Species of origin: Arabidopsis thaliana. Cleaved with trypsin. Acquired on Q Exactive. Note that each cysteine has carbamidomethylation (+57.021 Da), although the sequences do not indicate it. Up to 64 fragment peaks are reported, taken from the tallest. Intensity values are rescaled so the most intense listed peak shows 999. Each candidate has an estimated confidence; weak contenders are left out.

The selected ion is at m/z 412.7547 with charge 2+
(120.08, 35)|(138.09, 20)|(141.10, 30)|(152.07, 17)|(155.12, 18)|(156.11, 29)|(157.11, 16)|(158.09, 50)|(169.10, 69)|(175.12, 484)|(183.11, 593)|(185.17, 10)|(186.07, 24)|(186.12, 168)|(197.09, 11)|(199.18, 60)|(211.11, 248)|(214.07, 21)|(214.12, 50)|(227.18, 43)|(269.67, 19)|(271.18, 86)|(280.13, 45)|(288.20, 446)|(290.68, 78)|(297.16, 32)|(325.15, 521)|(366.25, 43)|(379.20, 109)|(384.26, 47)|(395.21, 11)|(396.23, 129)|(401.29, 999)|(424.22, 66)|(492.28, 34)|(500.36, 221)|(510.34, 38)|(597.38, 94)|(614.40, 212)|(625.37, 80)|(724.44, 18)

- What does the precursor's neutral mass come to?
  Multiplying (m/z − 1.00728) by 2 gives a neutral mass of 823.495 Da.

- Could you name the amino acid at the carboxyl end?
  That is arginine (R).

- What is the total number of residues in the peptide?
  7 residues long.

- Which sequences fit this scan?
  [Gln->pyro-Glu]-QVNVLLR (near certain, 99%)

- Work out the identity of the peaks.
  y3 401.29 | a2 183.11 | b3 325.15 | y1 175.12 | y2 288.20 | b2 211.11 | y4 500.36 | y5 614.40 | int(VN-28) 186.12 | a4 396.23 | y5-17 597.38 | y2-17 271.18 | b4 424.22 | int(LL-28) 199.18 | int(VN) 214.12 | y1-17 158.09 | y3-17 384.26 | int(LL) 227.18 | a3 297.16 | y1-18 157.11

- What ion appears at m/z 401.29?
  m/z 401.29: y3, the last 3 residues (LLR), charge 1+.

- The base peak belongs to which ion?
  The ion at m/z 401.29 is y3, corresponding to the last 3 residues (LLR), charge 1+.

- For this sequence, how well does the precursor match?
  Using the theoretical m/z of 412.7531, one obtains an error of +3.9 ppm.